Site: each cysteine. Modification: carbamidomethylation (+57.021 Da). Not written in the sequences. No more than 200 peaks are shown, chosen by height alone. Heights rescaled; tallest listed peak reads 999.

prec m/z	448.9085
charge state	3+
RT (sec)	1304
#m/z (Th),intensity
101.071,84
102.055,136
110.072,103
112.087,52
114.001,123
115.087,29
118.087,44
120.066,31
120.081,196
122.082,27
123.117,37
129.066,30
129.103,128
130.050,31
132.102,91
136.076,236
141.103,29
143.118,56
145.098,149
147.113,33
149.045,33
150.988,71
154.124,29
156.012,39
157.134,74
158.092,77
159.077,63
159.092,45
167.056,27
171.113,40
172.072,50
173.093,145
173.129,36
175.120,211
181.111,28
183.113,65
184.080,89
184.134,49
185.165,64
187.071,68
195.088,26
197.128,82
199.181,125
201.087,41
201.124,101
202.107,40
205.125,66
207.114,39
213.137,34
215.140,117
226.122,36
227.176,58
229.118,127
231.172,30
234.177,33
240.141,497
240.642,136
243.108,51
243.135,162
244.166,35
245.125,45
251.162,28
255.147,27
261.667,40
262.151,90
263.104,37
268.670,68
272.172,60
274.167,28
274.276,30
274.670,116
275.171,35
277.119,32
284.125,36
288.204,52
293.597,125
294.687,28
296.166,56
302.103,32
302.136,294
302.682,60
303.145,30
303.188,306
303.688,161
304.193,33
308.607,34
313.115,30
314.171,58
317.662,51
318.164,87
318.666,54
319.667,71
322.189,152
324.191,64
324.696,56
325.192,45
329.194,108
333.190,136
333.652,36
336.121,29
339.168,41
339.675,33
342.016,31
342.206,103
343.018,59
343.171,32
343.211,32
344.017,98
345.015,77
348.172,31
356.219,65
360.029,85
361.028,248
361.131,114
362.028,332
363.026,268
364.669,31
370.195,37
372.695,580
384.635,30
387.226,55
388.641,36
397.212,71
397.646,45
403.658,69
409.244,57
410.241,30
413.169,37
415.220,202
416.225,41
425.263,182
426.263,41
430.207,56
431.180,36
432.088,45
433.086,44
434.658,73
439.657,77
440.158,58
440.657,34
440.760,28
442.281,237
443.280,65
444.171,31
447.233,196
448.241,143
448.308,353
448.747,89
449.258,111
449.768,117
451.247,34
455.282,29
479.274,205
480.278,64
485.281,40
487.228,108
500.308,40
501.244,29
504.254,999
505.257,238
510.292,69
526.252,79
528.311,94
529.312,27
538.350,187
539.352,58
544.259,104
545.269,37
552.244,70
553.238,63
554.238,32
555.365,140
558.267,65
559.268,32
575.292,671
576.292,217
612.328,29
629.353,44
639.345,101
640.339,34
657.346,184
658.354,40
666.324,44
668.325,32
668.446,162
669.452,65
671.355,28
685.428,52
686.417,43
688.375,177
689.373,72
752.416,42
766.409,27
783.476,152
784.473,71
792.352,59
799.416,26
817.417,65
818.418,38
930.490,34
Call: TAEILELAGNASR - 99%
Modifications: none; Formula: C56H97N17O21; Bond coverage: 11 of 12; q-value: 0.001; Protein match: Histone H2A type 1-A (H2AC1, Q96QV6); Location: 60-72; Protein's organism: Homo sapiens; Measured neutral mass: 1343.704 Da; Termini: one end was not made by the enzyme
Fragment ions:
- immonium E, 102.06
- immonium R-NH3, 112.09
- a2, 145.10
- y1-NH3, 158.09
- b2, 173.09
- y1, 175.12
- internal AGN, 243.11
- y2-NH3, 245.13
- y2, 262.15
- b3-H2O, 284.13
- b3, 302.14
- internal AEI, 314.17
- y3, 333.19
- internal EIL, 356.22
- a4, 387.23
- b4-H2O, 397.21
- b4, 415.22
- b4 13C, 416.23
- y4-NH3, 430.21
- y4, 447.23
- y5-NH3, 487.23
- a5, 500.31
- y5, 504.25
- y5 13C, 505.26
- b5-H2O, 510.29
- b5, 528.31
- b5 13C, 529.31
- y6-NH3, 558.27
- y6-NH3 13C, 559.27
- y6, 575.29
- y6 13C, 576.29
- a6, 629.35
- b6-H2O, 639.35
- b6, 657.35
- b6 13C, 658.35
- y7-NH3, 671.36
- y7, 688.38
- y7 13C, 689.37
- b7-H2O, 752.42
- y8-H2O, 799.42
- y8, 817.42
- y8 13C, 818.42

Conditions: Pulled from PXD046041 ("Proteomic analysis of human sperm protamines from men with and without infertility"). Species sampled: Homo sapiens. Conditions of this sample: material: sperm; extract: acid-extracted protamines, gel bands of protamine 1 and 2. enzyme=trypsin. The peptides were measured on Orbitrap Fusion Lumos.